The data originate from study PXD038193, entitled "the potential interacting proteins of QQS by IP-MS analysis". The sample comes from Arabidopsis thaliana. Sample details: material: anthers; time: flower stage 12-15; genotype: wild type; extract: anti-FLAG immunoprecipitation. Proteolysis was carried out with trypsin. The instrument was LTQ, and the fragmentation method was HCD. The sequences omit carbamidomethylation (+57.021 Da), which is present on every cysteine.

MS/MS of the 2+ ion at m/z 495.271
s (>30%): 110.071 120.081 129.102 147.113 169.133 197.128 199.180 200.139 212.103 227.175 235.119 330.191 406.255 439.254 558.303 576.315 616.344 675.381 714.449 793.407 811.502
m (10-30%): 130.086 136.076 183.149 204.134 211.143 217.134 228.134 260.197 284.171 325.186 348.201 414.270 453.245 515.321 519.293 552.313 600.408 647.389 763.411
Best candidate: PVYDTPIGK
Confidence: firm, 99%
Other possibilities: none in contention
Molecular formula: C46H72N10O14
Calculated monoisotopic mass: 988.5229 Da
Backbone bonds with an ion: 5 of 8
Measured neutral mass: 988.527 Da
Interpreted peaks: y1-H2O 129.102 | y1-NH3 130.086 | immonium Y 136.076 | y1 147.113 | a2 169.133 | b2 197.128 | y2 204.134 | y4 414.270 | y5 515.321 | y7 793.407